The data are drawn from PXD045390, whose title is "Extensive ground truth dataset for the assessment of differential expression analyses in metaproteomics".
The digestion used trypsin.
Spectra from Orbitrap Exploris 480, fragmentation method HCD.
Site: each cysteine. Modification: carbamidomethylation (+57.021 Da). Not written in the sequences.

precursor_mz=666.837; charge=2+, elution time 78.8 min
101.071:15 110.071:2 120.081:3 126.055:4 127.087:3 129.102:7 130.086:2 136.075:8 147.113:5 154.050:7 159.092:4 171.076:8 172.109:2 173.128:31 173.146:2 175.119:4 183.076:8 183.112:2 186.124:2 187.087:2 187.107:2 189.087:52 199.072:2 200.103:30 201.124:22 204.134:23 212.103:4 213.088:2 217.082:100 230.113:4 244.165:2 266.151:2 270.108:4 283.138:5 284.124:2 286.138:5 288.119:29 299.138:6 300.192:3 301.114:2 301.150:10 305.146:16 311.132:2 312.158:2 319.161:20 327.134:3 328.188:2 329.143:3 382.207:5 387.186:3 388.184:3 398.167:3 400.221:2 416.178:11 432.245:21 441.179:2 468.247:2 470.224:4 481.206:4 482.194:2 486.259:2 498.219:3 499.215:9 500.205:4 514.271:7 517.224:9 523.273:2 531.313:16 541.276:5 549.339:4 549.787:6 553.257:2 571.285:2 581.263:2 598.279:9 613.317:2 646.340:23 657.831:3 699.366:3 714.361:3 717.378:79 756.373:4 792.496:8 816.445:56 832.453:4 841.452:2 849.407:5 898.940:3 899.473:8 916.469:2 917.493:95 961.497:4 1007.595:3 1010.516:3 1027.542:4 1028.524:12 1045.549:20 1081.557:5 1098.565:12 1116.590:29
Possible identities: {"SEAQTVADVLDGK": "99%"}
Molecular formula: C55H93N15O23 | Monoisotopic mass: 1331.6569 Da | Bonds covered: 11 of 12 | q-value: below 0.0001 | Residues whose order the peaks leave open: S1-E2
Peak identities: 101.071: immonium Q | 129.102: y1-H2O | 130.086: y1-NH3 | 147.113: y1 | 172.109: int(AQ-CO) | 173.128: int(TV-CO) | 183.112: int(TV-H2O) | 186.124: y2-H2O | 187.107: y2-NH3 | 189.087: a2 | 199.072: b2-H2O | 200.103: int(AQ) | 201.124: int(TV) | 204.134: y2 | 212.103: int(QT-H2O) | 217.082: b2 | 230.113: int(QT) | 270.108: b3-H2O | 286.138: int(VAD) | 288.119: b3 | 301.150: y3-H2O | 311.132: int(EAQ-H2O) | 319.161: y3 | 328.188: int(DVL) | 329.143: int(EAQ) | 387.186: int(TVAD) | 388.184: a4 | 398.167: b4-H2O | 400.221: int(AQTV) | 416.178: b4 | 432.245: y4 | 499.215: b5-H2O | 514.271: y10-H2O²⁺ | 517.224: b5 | 531.313: y5 | 549.787: y11-H2O²⁺ | 598.279: b6-H2O | 646.340: y6 | 657.831: parent-H2O²⁺ | 699.366: y7-H2O | 717.378: y7 | 816.445: y8 | 917.493: y9 | 1027.542: y10-H2O | 1028.524: y10-NH3 | 1045.549: y10 | 1116.590: y11